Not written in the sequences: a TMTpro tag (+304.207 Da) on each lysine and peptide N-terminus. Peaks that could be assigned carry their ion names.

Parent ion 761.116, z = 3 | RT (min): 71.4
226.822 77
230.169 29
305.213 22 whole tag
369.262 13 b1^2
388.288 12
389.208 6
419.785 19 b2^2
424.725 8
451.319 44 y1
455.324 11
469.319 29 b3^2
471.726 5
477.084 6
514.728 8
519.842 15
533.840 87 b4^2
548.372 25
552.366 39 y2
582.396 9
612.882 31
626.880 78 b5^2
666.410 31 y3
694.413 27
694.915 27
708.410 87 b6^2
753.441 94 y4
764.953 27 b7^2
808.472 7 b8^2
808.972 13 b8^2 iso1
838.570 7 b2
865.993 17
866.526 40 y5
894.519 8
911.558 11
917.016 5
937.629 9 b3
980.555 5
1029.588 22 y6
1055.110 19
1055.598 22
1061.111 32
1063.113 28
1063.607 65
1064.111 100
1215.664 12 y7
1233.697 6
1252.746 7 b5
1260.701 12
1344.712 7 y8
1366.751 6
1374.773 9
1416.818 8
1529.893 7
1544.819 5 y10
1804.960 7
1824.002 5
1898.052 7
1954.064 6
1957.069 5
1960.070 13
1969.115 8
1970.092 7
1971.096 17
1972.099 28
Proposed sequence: KTVEWYLSNTK
Estimated confidence: 99%
Theoretical neutral mass: 2280.3300 Da; Explained intensity: 48%; Bonds covered: 10 of 10; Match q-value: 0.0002; Neutral mass: 2280.326 Da

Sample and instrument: Enzymatic digestion was performed using trypsin. Spectra from Orbitrap Fusion Lumos.